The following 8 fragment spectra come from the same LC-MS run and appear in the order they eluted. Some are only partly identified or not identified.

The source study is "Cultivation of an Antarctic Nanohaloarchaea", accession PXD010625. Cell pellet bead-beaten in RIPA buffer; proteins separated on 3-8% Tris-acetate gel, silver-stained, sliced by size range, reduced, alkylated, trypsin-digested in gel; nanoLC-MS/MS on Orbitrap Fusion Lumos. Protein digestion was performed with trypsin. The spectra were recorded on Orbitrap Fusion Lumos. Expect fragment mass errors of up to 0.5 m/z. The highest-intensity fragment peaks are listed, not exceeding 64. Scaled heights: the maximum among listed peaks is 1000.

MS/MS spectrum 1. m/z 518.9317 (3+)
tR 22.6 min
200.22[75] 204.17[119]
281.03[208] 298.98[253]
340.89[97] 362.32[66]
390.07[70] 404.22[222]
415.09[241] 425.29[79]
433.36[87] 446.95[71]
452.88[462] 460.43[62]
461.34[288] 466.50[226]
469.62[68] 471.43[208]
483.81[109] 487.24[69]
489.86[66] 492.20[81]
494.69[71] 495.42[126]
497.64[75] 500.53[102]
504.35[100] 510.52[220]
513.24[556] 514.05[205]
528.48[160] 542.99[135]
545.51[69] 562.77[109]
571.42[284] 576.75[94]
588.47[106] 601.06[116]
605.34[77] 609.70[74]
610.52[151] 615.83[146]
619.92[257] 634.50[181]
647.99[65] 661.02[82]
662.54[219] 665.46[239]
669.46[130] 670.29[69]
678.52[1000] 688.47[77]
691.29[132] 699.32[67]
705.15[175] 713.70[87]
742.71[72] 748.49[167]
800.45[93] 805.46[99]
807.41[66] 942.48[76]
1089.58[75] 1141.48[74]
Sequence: AKHEFH[Carbamidomethyl]NYGPLGK
Posterior probability: 0.70
Labelled peaks: b2 at 200.22, y2 at 204.17, b6²⁺ at 404.22, y11³⁺ at 452.88, b7²⁺ at 461.34, b4 at 466.50, y5 at 471.43, prec-H2O³⁺ at 513.24, b8²⁺ at 542.99, y9²⁺ at 545.51, b9²⁺ at 571.42, y10-H2O²⁺ at 601.06, b10²⁺ at 619.92, y6 at 634.50, y11²⁺ at 678.52, b12²⁺ at 705.15, y12²⁺ at 742.71, y7 at 748.49, b6 at 807.41, y8 at 942.48, y9 at 1089.58, b9 at 1141.48

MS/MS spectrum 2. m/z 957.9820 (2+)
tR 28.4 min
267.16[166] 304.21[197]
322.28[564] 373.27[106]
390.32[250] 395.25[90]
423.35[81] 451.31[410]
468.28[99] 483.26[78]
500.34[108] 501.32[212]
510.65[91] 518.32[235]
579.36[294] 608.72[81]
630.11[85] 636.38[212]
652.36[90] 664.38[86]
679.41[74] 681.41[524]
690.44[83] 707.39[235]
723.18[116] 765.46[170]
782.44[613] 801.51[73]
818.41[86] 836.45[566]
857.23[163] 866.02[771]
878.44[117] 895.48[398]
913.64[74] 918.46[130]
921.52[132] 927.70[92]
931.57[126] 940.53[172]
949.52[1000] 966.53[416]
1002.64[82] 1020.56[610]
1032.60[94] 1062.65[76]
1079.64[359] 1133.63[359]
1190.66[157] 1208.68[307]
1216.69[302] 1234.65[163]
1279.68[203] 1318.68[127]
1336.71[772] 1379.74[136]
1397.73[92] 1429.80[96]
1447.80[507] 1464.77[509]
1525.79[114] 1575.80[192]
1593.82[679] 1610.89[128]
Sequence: no confident match

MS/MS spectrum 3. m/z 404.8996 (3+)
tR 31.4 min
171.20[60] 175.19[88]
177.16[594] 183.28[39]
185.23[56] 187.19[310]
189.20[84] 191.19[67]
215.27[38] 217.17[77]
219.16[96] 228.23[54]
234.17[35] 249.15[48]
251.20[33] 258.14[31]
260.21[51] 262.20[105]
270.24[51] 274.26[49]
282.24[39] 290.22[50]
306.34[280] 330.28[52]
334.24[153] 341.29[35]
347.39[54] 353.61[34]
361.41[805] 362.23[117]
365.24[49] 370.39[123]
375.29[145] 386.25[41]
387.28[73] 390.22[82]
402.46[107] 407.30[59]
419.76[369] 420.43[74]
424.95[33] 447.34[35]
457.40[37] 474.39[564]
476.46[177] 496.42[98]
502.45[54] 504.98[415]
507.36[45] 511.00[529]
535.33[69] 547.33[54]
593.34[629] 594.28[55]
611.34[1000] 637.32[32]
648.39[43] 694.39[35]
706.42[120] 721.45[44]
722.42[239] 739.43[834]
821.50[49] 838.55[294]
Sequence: [Carbamidomethyl]-FGLVQHLSVR
Posterior probability: 0.80
Labelled peaks: y1 at 175.19, a1 at 177.16, a2 at 234.17, b2 at 262.20, y2 at 274.26, y5²⁺ at 306.34, y3 or b6-H2O²⁺ at 361.41, y6²⁺ or b6²⁺ at 370.39, b3 at 375.29, y7²⁺ at 419.76, y4 at 474.39, y8²⁺ at 476.46, y9²⁺ at 504.98, b9-H2O²⁺ at 511.00, y5 at 611.34, y6-NH3 or b6-NH3 at 722.42, b6 or y6 at 739.43, y7 at 838.55

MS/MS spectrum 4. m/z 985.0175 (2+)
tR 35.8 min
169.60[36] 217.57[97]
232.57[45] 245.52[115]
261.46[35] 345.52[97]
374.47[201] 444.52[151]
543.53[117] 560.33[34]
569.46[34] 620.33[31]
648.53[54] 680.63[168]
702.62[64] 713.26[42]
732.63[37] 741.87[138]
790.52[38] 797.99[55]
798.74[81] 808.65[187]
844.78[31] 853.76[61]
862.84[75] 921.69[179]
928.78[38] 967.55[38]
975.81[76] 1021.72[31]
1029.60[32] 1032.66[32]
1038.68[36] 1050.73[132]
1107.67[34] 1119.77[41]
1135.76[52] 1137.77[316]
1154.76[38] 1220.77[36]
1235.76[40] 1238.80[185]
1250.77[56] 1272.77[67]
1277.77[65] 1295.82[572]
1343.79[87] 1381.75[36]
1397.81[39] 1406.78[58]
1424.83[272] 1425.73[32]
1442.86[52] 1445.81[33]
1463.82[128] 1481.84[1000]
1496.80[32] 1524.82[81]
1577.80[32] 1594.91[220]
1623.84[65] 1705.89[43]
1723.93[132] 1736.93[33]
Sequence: LMEIGEGTSEIQHVVLGR selected as M+1
Posterior probability: 0.99
Labelled peaks: y3 at 345.52, b3 at 374.47, y4 at 444.52, y5 at 543.53, y10²⁺ at 569.46, y12²⁺ at 648.53, y6 at 680.63, y14-H2O²⁺ at 732.63, y14²⁺ at 741.87, y7-H2O at 790.52, y15²⁺ at 797.99, y7 at 808.65, y8 at 921.69, prec-H2O²⁺ at 975.81, b10-H2O at 1029.60, y9-H2O at 1032.66, y9 at 1050.73, y10-H2O at 1119.77, y10 at 1137.77, y11-H2O at 1220.77, y11 at 1238.80, y12-H2O at 1277.77, y12 at 1295.82, a13 at 1397.81, y13-H2O at 1406.78, y13 at 1424.83, y14-H2O at 1463.82, y14 at 1481.84, a14 at 1496.80, b14 at 1524.82, y15 at 1594.91, b15 at 1623.84, y16 at 1723.93, b16 at 1736.93

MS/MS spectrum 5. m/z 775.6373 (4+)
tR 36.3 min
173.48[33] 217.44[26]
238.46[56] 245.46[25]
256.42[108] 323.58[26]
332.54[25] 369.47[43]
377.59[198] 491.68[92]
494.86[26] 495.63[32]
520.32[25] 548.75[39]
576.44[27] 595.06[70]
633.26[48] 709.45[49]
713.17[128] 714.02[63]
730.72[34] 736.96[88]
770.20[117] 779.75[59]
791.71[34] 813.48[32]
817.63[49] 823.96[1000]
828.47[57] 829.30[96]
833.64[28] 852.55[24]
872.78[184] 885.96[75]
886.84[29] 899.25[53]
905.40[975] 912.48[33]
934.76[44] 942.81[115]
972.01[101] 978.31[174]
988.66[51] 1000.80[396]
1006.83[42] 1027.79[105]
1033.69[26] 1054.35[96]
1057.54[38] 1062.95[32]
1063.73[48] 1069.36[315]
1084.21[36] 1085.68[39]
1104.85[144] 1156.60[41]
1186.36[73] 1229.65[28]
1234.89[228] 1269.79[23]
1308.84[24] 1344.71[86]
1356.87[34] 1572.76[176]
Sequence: ATTLPFPYAHGGDDVPGSVIDTIEANRER selected as M+1
Posterior probability: 0.99
Labelled peaks: y8²⁺ at 494.86, y20³⁺ or b14-H2O²⁺ at 713.17, y21³⁺ at 736.96, y15²⁺ at 828.47, y24³⁺ at 872.78, y16²⁺ at 885.96, y26³⁺ at 942.81, y18²⁺ at 972.01, y8 at 988.66, y19²⁺ at 1000.80, y20²⁺ at 1069.36, y9-H2O at 1085.68, y21²⁺ at 1104.85, b11 at 1156.60, y22²⁺ at 1186.36, y23²⁺ at 1234.89, y25²⁺ at 1356.87

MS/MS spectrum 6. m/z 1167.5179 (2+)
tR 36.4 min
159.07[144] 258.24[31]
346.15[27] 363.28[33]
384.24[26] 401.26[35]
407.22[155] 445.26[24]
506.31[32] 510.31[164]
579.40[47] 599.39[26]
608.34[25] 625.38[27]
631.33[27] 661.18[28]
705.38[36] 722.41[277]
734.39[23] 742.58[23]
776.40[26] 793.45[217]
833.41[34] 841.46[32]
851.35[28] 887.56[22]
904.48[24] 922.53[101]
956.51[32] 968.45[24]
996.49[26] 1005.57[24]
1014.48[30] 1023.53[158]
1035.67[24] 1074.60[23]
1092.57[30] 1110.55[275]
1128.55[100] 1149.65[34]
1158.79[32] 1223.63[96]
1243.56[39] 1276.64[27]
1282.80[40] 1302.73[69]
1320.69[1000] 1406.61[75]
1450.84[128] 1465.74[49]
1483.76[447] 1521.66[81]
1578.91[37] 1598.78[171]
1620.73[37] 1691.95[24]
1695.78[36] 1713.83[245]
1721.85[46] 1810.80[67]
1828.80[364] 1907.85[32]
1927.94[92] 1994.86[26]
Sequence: GYWVDN[Deamidated]DYPLSTEAPDFTSR
Posterior probability: 0.98
Labelled peaks: Imm-W at 159.07, y3-NH3 at 346.15, y3 at 363.28, b3 at 407.22, b4 at 506.31, y4 at 510.31, y5-NH3 at 608.34, y5 at 625.38, y6-NH3 at 705.38, y6 at 722.41, y13²⁺ at 742.58, y7-NH3 at 776.40, y7 at 793.45, b7-H2O at 833.41, b7 at 851.35, y8-H2O at 904.48, y8 at 922.53, b8-H2O at 996.49, y9-H2O at 1005.57, b8 at 1014.48, y9 at 1023.53, y10-H2O at 1092.57, y10 at 1110.55, prec-H2O²⁺ at 1158.79, y11 at 1223.63, y12-H2O at 1302.73, y12 at 1320.69, y13-H2O at 1465.74, y13 at 1483.76, y14 at 1598.78, y15-H2O at 1695.78, y15 at 1713.83, y16-H2O at 1810.80, y16 at 1828.80, y17 at 1927.94

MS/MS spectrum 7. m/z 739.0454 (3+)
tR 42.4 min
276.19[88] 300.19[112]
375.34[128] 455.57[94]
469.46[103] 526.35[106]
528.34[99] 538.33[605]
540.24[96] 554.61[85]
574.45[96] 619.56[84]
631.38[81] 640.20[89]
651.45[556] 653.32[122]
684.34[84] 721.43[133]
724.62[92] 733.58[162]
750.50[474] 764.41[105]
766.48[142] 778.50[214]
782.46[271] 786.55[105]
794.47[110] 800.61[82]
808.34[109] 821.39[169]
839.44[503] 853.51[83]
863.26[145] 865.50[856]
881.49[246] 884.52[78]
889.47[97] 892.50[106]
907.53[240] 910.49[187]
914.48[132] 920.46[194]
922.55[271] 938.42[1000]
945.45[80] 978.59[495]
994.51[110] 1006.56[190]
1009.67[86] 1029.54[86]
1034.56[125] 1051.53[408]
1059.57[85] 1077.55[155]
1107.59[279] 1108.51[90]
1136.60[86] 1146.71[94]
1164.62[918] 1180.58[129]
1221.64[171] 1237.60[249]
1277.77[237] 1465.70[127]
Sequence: [Carbamidomethyl]-EHTDLEGVLGELDVLYVTR
Posterior probability: 0.25
Also possible: EH[Carbamidomethyl]TDLEGVLGELDVLYVTR, 0.25; EHTD[Carbamidomethyl]LEGVLGELDVLYVTR, 0.10; E[Carbamidomethyl]HTDLEGVLGELDVLYVTR, 0.10
Too few site-determining ions to place the modification firmly.
Labelled peaks (best match): y2 at 276.19, y3 at 375.34, b9²⁺ at 526.35, y4 at 538.33, b4 at 540.24, y9²⁺ or b10²⁺ at 554.61, b11²⁺ at 619.56, y5 at 651.45, b5 at 653.32, b13-H2O²⁺ at 724.62, b13²⁺ at 733.58, y6 at 750.50, b6-H2O at 764.41, b7-H2O at 821.39, b15²⁺ or b7 at 839.44, y7 at 865.50, a8 at 910.49, b8-H2O at 920.46, b8 at 938.42, y8 at 978.59, b9 at 1051.53, y9 at 1107.59, y10 at 1164.62, b11 at 1237.60, y11 at 1277.77, b13 at 1465.70

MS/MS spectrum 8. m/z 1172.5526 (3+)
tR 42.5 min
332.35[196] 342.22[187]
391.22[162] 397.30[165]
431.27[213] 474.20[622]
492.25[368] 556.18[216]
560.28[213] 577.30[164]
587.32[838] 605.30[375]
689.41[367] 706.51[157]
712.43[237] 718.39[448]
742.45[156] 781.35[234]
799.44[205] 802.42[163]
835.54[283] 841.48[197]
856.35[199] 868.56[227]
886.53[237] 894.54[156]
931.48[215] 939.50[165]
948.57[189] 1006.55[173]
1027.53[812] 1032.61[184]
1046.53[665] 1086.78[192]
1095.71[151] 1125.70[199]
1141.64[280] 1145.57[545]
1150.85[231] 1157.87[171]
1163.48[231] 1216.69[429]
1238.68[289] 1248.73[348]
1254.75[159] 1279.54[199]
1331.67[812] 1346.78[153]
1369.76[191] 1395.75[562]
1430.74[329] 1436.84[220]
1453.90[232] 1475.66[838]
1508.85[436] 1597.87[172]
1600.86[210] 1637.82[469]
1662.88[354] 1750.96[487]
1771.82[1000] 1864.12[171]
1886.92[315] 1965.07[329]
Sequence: [Carbamidomethyl]-FGETIIPAIDEADSLDPDEVDAVDEIEEVGGAK
Posterior probability: 0.70
Labelled peaks: y4 at 332.35, b3 at 391.22, y5 at 431.27, b4-H2O at 474.20, b4 at 492.25, y6 at 560.28, a5 at 577.30, b5-H2O at 587.32, b5 at 605.30, y7 at 689.41, b6 at 718.39, y8 at 802.42, b8-H2O at 868.56, b8 at 886.53, y9 at 931.48, y10 at 1046.53, b21-H2O²⁺ at 1141.64, y11 at 1145.57, b21²⁺ at 1150.85, y12 at 1216.69, y13 at 1331.67, y14 at 1430.74, y17 at 1771.82, y18 at 1886.92